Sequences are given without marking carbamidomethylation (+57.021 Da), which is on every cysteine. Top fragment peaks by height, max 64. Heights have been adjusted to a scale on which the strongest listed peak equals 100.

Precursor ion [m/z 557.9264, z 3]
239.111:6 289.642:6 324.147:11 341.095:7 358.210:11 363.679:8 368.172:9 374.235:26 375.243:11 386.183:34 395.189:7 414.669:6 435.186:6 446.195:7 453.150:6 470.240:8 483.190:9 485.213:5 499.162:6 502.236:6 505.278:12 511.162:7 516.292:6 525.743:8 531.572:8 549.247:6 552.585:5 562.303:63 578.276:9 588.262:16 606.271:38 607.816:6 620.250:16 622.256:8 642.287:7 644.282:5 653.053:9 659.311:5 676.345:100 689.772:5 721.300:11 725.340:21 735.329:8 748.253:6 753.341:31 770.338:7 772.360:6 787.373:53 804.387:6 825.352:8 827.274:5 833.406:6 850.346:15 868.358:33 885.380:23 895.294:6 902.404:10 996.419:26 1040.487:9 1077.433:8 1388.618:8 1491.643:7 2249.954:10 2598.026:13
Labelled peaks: 374.235 (y3), 505.278 (y4), 562.303 (y5), 676.345 (y6), 386.183 (b3), 549.247 (b4), 606.271 (b5), 753.341 (b6), 868.358 (b7), 996.419 (b8), 659.311 (y6-NH3), 787.373 (y7-NH3), 902.404 (y8-NH3), 368.172 (b3-H2O), 588.262 (b5-H2O), 735.329 (b6-H2O), 850.346 (b7-H2O), 578.276 (a5), 725.340 (a6), 483.190 (internal-YGFD)
Suggested sequence: FTHYGFDQNGMNLK
Confidence in the match: 0.99
Modified residues: none
Formula: C75H106N20O22S
Calculated monoisotopic mass: 1670.7511 Da
Matched intensity: 60%
Bonds covered: 9 of 13
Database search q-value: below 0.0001
Species: Flavobacterium johnsoniae
Precursor neutral mass: 1670.757 Da
Residues the ladder does not order: F1-H3, N12-K14

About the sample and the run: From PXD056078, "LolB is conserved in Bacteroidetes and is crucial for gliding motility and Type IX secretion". This one is from Flavobacterium johnsoniae. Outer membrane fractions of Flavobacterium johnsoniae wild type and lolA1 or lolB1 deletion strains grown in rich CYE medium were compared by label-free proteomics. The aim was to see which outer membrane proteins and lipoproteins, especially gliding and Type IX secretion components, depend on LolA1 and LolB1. For digestion, trypsin was used. What were the spectra measured on? timsTOF Pro.